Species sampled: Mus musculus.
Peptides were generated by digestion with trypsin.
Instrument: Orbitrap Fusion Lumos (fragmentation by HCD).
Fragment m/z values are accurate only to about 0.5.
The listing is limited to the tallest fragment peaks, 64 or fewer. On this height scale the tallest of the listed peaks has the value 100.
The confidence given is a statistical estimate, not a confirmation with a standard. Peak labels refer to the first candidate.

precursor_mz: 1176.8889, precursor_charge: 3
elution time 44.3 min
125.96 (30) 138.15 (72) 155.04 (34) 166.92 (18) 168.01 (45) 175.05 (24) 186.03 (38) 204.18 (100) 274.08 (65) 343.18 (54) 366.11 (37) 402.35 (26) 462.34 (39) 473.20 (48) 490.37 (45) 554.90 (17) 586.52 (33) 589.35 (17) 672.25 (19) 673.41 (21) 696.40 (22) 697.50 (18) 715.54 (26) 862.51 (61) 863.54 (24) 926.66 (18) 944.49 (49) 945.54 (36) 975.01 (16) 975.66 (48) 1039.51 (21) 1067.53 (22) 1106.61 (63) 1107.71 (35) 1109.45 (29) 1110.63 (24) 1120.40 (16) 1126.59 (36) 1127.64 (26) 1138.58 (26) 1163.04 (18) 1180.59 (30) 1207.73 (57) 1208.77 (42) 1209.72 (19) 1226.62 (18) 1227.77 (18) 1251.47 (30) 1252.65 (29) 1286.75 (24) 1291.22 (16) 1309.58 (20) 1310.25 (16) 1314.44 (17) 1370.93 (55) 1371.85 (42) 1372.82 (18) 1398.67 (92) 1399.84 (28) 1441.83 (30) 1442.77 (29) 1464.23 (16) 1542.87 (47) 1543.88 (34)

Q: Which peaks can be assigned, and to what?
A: [(175.05, "y1"), (402.35, "y3"), (473.20, "y4"), (586.52, "y5"), (715.54, "y6"), (862.51, "y7"), (975.66, "y8"), (1106.61, "y9"), (1207.73, "y10"), (1370.93, "y11"), (1441.83, "y12"), (1542.87, "y13"), (1109.45, "b10"), (1180.59, "b11"), (1251.47, "b12"), (1398.67, "b13"), (944.49, "b17^2+"), (863.54, "y7 isotope"), (1107.71, "y9 isotope"), (1110.63, "b10 isotope"), (1208.77, "y10 isotope"), (1252.65, "b12 isotope"), (1371.85, "y11 isotope"), (1399.84, "b13 isotope"), (1442.77, "y12 isotope"), (1543.88, "y13 isotope")]

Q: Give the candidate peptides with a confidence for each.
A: IPDDM(+15.99)SFSEAAAFPMNFVTAYTMLFEIANLR
Est. probability: 99%
Alternative assignments: none

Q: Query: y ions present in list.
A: y1, y3, y4, y5, y6, y7, y8, y9, y10, y11, y12 and y13.

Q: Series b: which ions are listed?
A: b10, b11, b12, b13 and b17.

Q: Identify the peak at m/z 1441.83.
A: Peak at m/z 1441.83, assigned y12: the last 12 residues (AYTMLFEIANLR), charge 1+.

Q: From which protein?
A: Synaptic vesicle membrane protein VAT-1 homolog-like (Vat1l, Q80TB8), residues 147 to 177; it is shared, with other genes numbering 1.